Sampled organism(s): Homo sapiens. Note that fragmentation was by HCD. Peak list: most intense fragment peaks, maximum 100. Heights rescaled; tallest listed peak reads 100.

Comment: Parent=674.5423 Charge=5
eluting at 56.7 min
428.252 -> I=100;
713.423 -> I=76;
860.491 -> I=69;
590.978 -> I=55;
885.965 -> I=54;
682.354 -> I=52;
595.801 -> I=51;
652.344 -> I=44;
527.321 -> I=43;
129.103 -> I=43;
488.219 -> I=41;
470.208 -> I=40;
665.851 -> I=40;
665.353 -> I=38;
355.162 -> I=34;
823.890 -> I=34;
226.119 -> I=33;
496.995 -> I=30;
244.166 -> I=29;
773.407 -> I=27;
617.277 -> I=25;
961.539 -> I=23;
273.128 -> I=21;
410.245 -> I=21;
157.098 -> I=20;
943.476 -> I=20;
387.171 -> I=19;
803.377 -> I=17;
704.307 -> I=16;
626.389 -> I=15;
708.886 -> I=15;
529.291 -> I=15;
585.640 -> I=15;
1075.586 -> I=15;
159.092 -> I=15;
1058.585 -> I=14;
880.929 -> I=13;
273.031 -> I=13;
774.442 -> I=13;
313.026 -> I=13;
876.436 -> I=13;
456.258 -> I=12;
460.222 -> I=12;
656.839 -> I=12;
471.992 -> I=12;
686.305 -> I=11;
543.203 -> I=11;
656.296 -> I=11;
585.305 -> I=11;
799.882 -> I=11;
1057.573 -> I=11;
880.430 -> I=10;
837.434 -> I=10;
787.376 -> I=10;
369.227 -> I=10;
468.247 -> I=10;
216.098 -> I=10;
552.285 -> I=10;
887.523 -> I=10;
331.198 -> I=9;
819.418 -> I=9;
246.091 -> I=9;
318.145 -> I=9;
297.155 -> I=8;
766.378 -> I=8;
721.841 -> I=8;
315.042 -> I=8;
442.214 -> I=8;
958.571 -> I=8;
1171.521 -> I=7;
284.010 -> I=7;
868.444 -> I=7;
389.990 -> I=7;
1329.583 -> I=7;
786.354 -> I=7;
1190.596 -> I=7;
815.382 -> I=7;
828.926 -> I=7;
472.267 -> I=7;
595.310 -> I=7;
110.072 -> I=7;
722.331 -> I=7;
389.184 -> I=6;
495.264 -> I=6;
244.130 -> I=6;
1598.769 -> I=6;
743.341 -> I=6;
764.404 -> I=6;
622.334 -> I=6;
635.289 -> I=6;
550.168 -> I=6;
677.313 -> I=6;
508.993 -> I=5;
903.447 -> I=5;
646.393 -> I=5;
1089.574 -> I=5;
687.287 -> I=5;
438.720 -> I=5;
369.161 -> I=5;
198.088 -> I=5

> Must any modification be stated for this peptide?
No reportable modification.

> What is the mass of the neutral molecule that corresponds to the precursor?
Evaluating 5 × (m/z − 1.00728) gives 3367.675 Da.

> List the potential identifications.
#1 GVSALEKEEPDSENIPQELLSNLGHPESPPR	99%

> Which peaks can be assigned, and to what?
369.227 (y3+) | 456.258 (y4+) | 585.305 (y5+) | 682.354 (y6+) | 819.418 (y7+) | 876.436 (y8+) | 438.720 (y8++) | 495.264 (y9++) | 552.285 (y10++) | 1190.596 (y11+) | 595.801 (y11++) | 652.344 (y12++) | 708.886 (y13++) | 773.407 (y14++) | 837.434 (y15++) | 885.965 (y16++) | 590.978 (y16+++) | 157.098 (b2+) | 244.130 (b3+) | 428.252 (b5+) | 943.476 (b9+) | 743.341 (b14++) | 1598.769 (b15+) | 799.882 (b15++) | 764.404 (y14-H2O++) | 828.926 (y15-NH3++) | 226.119 (b3-H2O+) | 297.155 (b4-H2O+) | 410.245 (b5-H2O+) | 677.313 (b13-H2O++) | 129.103 (a2+) | 355.162 (int. PQE) | 468.247 (int. IPQE) | 543.203 (int. PDSEN) | 110.072 (imm. H)

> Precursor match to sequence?
From the calculated m/z, 674.5379, an error of +6.5 ppm follows.

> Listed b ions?
b2, b3, b5, b9, b14 and b15.

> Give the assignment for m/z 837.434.
m/z 837.434 corresponds to y15++, i.e. the last 15 residues (QELLSNLGHPESPPR), charge 2+.